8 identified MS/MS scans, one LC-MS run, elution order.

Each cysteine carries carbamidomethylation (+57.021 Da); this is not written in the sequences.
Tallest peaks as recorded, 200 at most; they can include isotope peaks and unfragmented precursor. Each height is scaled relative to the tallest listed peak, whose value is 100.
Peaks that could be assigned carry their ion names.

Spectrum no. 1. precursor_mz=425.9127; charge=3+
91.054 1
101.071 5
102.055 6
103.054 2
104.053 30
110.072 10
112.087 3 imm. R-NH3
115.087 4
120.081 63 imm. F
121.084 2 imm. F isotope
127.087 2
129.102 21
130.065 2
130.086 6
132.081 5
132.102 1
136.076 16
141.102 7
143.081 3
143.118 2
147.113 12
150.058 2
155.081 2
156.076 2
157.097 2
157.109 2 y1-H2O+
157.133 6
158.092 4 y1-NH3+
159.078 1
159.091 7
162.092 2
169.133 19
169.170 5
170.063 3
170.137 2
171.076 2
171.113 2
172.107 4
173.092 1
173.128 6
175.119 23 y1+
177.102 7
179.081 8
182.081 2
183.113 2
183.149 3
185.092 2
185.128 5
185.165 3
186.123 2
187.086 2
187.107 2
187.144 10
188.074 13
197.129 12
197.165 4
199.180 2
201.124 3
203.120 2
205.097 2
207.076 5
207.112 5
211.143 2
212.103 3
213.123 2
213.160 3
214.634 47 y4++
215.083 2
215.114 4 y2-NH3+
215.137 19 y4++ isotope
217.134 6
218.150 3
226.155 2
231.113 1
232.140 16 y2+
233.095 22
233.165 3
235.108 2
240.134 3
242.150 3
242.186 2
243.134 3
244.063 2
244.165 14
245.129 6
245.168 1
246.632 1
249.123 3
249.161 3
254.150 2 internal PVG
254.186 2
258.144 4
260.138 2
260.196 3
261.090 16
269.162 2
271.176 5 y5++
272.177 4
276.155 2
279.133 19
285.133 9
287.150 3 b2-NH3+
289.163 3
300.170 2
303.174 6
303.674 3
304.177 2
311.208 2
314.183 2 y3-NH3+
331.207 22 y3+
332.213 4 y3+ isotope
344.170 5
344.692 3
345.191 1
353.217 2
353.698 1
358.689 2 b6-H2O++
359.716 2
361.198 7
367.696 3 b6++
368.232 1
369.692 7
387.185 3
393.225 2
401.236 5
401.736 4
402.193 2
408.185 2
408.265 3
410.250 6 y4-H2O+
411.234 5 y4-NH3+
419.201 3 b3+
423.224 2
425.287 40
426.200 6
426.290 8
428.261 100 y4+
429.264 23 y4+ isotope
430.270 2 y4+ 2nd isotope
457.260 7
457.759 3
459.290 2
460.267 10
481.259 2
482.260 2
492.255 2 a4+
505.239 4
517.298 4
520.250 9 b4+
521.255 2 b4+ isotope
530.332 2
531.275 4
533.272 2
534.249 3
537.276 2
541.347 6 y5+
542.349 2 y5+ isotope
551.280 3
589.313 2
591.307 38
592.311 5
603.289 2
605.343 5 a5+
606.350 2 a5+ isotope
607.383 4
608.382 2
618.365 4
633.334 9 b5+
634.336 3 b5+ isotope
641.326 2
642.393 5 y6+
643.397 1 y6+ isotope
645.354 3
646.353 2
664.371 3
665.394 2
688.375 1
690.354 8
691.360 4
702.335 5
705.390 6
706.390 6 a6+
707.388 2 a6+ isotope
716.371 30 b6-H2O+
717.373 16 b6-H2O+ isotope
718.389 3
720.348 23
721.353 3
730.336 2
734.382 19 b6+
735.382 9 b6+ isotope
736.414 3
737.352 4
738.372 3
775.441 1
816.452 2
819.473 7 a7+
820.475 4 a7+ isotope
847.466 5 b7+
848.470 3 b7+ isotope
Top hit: FRDTLTLPVGR with an M+1 precursor (confidence 0.99)

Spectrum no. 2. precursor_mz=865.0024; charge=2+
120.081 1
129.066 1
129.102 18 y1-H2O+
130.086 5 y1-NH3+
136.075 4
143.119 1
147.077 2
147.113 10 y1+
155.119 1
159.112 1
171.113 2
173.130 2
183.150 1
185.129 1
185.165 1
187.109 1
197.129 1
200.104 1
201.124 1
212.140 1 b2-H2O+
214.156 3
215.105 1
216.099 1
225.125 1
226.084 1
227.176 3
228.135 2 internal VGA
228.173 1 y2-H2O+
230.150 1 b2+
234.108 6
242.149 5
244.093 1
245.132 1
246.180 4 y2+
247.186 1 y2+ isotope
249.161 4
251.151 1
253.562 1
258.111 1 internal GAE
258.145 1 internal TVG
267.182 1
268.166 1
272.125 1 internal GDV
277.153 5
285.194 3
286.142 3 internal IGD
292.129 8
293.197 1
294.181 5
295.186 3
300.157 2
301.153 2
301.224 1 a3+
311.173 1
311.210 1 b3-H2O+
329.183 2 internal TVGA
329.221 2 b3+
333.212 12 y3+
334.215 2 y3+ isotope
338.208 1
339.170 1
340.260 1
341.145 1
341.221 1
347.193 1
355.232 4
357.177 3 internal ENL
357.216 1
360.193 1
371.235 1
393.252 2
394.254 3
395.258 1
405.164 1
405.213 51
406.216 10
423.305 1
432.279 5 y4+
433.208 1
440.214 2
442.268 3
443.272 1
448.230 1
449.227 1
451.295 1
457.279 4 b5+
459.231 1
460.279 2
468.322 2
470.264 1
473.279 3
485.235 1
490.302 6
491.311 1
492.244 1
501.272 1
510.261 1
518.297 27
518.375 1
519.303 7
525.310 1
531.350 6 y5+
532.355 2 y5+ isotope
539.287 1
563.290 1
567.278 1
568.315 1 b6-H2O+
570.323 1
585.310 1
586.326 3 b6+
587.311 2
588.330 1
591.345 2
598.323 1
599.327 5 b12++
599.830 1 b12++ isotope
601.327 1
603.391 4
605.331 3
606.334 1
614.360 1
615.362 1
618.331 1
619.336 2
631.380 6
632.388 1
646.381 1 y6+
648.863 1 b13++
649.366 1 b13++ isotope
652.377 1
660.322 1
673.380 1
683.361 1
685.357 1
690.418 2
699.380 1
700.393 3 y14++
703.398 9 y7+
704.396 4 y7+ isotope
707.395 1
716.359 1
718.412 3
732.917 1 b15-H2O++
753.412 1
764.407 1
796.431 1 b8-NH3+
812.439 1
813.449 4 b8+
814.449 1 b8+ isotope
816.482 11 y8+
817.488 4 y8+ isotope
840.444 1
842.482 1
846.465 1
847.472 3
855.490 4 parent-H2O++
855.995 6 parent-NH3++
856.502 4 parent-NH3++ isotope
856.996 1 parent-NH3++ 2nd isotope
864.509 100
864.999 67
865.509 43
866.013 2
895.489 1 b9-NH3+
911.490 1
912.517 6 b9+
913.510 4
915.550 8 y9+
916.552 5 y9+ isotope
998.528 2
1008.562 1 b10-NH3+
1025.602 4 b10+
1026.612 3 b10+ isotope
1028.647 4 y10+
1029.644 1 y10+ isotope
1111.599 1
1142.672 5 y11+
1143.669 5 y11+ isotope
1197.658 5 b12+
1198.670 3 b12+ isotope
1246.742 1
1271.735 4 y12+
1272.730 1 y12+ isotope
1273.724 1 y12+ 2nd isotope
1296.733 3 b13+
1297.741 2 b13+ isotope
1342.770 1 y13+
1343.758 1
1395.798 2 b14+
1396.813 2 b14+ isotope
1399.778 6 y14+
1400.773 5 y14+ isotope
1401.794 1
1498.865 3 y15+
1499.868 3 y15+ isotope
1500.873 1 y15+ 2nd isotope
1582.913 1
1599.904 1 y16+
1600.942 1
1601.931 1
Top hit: KTVGAENLVIGDVVSVK with an M+1 precursor (confidence 0.99)

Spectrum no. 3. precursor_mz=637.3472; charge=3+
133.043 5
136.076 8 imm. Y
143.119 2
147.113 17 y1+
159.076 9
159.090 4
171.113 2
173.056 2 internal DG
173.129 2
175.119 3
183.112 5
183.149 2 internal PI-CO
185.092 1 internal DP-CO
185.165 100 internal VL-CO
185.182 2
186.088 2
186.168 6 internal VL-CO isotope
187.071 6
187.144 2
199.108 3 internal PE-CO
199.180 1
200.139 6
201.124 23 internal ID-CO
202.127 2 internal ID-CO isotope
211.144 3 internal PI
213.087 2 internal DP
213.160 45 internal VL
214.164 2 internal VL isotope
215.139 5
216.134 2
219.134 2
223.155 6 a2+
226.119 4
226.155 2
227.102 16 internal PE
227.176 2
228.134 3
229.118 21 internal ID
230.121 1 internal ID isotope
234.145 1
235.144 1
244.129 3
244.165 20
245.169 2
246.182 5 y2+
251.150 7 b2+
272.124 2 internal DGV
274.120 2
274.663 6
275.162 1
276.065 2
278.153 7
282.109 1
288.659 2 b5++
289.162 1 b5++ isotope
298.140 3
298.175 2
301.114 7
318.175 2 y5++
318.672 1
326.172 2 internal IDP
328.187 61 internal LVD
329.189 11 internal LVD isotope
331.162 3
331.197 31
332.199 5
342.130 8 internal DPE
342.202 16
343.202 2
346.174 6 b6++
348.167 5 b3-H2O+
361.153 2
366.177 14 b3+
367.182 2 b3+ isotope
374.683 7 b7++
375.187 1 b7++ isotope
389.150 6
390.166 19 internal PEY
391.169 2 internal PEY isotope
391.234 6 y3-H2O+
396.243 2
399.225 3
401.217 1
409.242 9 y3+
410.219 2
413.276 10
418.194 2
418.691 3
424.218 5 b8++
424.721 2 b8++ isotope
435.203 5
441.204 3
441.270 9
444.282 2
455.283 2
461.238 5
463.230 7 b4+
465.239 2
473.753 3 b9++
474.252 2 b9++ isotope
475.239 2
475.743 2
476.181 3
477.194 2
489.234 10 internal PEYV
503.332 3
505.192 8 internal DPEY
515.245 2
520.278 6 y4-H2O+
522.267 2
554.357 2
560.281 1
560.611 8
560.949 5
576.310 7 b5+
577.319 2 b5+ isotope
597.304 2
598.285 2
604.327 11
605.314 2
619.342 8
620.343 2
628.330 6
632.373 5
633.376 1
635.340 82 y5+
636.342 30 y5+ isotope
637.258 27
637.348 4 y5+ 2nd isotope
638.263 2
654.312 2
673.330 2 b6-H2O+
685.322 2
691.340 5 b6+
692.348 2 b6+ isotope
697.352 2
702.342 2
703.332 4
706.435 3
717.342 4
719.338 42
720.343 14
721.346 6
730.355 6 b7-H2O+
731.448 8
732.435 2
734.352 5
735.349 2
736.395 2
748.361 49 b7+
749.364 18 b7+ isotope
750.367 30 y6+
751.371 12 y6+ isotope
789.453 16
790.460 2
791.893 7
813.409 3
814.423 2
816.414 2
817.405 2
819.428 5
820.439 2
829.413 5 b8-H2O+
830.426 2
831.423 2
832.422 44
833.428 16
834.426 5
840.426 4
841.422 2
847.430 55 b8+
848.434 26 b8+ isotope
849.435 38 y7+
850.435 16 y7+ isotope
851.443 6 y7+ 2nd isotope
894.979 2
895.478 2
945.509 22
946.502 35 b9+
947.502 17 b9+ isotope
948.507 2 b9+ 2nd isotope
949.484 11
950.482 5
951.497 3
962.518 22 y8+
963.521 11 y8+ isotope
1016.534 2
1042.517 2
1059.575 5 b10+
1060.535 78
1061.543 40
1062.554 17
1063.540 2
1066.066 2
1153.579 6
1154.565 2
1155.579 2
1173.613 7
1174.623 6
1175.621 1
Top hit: HIDPIDGVVLVDPEYVK with an M+2 precursor (confidence 0.99)

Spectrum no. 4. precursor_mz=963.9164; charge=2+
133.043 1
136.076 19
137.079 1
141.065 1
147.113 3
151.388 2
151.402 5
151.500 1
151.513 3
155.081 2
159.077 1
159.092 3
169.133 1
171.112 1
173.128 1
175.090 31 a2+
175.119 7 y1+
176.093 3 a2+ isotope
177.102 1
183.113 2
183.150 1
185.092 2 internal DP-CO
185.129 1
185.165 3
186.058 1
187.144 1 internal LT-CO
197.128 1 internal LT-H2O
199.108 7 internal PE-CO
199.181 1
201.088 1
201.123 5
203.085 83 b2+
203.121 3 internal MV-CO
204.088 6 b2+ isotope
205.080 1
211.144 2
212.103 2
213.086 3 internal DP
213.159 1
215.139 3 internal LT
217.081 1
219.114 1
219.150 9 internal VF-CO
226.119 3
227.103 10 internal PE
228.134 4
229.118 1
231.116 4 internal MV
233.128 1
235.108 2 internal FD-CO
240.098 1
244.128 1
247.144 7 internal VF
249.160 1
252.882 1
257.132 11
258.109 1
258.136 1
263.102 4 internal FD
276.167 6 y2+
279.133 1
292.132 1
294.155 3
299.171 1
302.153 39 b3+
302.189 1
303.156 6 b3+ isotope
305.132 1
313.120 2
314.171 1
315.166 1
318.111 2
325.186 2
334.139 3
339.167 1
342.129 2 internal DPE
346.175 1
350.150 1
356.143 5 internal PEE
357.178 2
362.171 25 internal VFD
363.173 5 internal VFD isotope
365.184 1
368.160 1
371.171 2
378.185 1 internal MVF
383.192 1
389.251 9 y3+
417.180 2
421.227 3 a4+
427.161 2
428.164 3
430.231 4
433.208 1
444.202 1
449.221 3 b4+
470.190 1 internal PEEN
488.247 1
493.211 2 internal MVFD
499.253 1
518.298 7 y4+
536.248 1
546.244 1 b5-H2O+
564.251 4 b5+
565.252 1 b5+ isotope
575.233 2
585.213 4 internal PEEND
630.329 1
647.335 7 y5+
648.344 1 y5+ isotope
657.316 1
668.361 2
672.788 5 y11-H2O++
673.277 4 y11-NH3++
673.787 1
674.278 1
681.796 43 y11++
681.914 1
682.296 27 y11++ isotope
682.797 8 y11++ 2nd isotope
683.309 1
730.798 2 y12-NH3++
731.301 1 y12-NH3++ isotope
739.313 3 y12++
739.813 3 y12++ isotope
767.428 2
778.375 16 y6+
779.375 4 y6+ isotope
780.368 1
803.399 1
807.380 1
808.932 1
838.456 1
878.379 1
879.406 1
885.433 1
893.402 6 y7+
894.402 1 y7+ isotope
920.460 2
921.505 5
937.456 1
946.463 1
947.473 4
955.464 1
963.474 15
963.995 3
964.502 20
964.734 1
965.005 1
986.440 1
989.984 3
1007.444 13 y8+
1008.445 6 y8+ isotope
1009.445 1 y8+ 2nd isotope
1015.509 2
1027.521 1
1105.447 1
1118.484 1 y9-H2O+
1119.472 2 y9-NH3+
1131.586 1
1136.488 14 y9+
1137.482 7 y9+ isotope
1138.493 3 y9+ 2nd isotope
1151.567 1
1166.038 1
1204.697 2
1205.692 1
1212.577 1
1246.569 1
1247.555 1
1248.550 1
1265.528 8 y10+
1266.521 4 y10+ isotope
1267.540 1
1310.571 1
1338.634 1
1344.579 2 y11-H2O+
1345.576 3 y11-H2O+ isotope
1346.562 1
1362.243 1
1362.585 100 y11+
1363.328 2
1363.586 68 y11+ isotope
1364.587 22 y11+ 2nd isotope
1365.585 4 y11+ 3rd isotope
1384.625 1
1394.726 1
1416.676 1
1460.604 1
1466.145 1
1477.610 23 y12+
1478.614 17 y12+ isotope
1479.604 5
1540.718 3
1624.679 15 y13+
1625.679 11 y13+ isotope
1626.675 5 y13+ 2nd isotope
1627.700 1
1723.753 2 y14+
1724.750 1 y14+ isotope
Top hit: AMVFDPEENDMEELTR with an M+1 precursor (confidence 0.99)

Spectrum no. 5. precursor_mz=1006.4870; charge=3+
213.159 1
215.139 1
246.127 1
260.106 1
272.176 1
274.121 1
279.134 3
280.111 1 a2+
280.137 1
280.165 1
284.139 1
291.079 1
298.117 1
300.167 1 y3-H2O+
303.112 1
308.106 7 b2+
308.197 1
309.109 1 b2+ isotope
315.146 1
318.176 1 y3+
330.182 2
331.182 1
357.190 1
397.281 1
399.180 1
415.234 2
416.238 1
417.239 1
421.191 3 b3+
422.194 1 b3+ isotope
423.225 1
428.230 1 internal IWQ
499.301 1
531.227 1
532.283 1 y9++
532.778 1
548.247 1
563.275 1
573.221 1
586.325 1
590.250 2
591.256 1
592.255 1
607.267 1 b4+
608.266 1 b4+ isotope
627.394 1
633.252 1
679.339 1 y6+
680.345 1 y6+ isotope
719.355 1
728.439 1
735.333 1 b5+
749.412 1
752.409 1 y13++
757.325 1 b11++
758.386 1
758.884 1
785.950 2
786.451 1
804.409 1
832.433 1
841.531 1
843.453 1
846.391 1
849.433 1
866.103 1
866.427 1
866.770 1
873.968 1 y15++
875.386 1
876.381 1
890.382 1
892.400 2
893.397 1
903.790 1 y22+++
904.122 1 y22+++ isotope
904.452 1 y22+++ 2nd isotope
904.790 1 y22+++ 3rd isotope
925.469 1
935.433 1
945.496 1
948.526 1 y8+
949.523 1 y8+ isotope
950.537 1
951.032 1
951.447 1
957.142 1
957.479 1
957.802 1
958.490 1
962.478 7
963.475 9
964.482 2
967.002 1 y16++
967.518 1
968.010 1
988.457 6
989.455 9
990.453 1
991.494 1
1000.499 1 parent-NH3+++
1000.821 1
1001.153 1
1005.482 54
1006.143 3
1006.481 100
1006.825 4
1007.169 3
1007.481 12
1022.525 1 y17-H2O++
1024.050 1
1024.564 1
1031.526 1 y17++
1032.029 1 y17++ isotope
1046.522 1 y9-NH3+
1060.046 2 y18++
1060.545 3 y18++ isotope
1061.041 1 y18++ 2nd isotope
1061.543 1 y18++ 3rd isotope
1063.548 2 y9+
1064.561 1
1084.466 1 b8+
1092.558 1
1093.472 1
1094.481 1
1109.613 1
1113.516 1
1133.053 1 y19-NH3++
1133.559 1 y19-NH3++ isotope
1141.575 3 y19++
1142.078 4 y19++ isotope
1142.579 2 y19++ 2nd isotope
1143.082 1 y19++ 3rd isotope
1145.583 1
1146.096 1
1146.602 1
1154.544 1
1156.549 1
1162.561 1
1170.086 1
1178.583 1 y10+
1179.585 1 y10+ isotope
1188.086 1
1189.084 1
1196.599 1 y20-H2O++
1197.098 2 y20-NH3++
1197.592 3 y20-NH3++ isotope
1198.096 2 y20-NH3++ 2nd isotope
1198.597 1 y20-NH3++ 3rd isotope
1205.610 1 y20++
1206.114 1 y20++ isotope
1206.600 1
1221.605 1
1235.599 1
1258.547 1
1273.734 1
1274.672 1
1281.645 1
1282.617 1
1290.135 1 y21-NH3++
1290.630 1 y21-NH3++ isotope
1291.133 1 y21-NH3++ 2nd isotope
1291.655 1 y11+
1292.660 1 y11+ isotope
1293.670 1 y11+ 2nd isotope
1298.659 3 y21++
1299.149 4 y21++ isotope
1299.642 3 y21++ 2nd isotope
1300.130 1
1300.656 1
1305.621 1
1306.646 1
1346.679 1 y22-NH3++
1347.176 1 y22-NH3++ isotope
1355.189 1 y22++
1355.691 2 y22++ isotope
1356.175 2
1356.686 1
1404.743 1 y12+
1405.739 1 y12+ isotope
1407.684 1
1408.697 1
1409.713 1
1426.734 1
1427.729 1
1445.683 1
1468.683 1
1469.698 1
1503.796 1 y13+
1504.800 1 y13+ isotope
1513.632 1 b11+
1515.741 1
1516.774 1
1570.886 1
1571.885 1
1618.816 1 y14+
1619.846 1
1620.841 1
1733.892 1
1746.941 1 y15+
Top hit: FCIWQYGEWKDVIIDDRLPTYNGK with an M+1 precursor (confidence 0.90)

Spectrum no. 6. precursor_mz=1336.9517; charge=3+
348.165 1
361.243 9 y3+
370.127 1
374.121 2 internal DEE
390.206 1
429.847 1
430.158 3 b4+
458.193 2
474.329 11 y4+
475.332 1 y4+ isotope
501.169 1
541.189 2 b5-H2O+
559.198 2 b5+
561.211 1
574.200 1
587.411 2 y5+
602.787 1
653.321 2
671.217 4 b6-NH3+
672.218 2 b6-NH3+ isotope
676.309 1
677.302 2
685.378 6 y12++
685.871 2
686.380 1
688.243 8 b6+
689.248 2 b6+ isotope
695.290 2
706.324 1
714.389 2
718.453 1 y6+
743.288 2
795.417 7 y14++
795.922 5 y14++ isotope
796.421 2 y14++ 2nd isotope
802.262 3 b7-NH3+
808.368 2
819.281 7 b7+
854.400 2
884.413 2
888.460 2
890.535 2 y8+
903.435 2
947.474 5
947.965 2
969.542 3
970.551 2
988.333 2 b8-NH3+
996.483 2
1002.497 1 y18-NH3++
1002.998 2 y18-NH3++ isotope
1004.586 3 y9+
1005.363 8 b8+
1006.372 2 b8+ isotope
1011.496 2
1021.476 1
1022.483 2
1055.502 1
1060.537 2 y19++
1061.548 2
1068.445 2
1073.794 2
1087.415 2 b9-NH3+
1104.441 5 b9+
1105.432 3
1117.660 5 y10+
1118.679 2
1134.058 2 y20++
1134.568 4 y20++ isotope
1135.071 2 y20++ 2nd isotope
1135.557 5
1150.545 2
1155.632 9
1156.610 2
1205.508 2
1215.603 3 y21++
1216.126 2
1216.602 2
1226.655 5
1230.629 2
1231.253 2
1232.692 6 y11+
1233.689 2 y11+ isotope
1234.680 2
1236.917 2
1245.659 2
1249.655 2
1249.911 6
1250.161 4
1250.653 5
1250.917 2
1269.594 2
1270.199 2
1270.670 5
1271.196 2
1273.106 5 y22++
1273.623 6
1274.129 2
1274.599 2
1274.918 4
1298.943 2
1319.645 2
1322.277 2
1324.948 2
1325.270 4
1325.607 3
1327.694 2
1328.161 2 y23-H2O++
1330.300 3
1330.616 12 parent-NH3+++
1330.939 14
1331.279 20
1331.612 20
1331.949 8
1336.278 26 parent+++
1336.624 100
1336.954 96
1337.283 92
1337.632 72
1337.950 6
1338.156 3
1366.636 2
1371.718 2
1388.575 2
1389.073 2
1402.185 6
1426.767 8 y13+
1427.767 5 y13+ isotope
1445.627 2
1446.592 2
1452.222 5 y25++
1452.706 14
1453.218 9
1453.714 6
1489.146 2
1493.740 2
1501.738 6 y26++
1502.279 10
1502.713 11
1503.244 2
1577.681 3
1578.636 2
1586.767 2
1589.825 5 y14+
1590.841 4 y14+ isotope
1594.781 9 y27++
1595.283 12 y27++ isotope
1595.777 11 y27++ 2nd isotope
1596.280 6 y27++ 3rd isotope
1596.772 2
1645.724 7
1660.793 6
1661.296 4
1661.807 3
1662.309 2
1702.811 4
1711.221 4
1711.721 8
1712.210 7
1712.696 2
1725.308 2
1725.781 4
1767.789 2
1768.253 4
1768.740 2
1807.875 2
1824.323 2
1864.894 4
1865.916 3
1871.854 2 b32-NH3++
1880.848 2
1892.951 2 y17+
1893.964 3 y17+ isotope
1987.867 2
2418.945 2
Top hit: NADEEEMWVTEKDYFVQSTDYGHDLNTAMILLTK with an M+2 precursor (confidence 0.98)

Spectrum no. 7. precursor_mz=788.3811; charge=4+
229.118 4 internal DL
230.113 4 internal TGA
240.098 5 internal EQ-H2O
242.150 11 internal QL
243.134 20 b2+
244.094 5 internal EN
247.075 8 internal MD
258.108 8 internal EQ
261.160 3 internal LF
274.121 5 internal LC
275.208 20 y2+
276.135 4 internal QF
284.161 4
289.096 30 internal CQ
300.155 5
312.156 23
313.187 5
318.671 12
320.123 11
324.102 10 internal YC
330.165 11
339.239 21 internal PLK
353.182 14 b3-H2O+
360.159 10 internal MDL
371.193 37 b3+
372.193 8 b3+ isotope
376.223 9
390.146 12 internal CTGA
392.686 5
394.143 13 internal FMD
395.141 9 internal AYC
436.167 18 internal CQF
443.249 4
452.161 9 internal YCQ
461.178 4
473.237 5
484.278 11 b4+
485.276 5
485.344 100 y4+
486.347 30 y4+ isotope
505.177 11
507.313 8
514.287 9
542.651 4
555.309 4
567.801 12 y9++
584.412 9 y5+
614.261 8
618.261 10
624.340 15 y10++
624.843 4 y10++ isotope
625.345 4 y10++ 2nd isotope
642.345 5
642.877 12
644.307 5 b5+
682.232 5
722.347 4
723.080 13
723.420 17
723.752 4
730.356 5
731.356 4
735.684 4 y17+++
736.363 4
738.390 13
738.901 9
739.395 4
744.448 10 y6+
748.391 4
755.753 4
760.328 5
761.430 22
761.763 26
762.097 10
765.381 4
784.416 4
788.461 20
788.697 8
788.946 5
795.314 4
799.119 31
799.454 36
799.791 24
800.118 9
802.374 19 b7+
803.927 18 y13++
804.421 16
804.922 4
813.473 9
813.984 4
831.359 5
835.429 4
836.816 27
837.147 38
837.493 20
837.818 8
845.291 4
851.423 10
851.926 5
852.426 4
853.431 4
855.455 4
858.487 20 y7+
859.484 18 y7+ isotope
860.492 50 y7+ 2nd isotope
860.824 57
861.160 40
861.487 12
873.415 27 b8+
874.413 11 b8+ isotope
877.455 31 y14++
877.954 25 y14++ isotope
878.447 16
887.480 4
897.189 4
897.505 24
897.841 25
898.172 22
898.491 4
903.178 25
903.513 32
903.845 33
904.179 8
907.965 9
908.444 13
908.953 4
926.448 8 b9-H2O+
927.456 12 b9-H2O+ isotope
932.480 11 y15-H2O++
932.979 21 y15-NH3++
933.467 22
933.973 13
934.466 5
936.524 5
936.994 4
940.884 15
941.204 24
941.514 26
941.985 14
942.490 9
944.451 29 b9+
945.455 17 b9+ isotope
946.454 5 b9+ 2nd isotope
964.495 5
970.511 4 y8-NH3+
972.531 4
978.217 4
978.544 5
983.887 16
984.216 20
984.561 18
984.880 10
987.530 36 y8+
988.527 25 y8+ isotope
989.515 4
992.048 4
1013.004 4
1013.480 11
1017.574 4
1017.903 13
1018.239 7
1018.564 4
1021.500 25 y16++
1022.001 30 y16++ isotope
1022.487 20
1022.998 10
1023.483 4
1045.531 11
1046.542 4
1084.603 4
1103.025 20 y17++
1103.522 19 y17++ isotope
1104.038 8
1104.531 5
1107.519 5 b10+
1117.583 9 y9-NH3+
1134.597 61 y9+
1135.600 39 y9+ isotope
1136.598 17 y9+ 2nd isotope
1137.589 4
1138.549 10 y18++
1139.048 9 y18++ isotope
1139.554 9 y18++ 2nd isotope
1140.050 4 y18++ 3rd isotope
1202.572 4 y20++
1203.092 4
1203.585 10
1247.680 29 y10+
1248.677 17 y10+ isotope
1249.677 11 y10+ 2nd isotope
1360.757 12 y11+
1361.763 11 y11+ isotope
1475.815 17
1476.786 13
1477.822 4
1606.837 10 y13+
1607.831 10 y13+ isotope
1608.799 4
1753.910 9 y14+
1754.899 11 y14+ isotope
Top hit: IEQLCTGAAYCQFMDLLFENCVPLKK with an M+2 precursor (confidence 0.99)

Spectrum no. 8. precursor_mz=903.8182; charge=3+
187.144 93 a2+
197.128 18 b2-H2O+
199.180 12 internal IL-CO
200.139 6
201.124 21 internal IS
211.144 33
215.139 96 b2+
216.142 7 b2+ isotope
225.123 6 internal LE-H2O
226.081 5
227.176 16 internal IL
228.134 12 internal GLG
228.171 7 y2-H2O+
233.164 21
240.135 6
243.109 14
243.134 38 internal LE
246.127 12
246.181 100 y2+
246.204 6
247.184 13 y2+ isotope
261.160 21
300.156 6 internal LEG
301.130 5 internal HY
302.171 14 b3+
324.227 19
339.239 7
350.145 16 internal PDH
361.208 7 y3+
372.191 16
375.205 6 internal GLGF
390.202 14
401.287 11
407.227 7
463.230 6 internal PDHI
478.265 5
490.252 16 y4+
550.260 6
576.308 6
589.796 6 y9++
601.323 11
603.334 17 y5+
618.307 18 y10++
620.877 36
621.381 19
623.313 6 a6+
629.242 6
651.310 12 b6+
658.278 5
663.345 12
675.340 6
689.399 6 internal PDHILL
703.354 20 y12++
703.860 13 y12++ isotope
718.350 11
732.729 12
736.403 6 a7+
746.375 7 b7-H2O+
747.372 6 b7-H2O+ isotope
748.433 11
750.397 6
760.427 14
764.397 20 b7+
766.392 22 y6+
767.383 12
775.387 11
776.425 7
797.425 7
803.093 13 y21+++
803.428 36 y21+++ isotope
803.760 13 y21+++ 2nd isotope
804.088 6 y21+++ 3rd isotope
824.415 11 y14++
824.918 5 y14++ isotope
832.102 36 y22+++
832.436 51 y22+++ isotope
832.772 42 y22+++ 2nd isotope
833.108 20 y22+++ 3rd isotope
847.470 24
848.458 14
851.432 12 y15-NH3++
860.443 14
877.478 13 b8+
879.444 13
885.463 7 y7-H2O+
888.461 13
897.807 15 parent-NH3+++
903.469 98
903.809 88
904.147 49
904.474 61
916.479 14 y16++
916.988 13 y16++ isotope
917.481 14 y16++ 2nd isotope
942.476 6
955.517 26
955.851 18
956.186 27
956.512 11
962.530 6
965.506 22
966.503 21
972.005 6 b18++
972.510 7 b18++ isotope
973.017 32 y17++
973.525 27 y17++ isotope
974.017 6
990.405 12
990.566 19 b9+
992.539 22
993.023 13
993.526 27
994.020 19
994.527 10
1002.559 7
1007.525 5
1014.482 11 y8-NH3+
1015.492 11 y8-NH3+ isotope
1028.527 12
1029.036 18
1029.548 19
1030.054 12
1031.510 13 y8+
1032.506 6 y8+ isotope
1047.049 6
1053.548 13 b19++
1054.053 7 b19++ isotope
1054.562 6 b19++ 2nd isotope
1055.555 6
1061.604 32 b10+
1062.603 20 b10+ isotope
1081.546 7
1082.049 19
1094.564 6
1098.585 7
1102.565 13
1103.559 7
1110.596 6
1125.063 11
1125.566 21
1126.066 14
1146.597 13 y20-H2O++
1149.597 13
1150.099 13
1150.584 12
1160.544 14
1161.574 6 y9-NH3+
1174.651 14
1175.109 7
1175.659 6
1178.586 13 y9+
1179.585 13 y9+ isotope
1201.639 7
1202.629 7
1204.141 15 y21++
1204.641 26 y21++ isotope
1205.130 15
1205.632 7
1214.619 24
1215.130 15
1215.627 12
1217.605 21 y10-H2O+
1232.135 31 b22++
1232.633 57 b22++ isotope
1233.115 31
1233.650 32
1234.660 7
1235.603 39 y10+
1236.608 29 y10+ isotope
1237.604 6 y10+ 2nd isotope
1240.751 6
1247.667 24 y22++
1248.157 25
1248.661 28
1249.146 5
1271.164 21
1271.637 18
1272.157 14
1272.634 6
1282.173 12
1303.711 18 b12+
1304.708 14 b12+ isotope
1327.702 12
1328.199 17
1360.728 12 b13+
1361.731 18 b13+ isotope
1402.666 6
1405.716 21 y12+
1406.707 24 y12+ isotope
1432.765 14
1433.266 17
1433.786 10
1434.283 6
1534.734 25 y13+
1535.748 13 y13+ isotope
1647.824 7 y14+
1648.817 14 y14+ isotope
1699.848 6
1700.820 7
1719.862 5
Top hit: TISPDHILLALEGLGFQHYIEDVK with an M+1 precursor (confidence 0.99)

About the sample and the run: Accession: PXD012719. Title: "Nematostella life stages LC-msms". Source species: Nematostella vectensis. The proteins were cleaved with trypsin. Fragmentation: HCD; instrument: Q Exactive.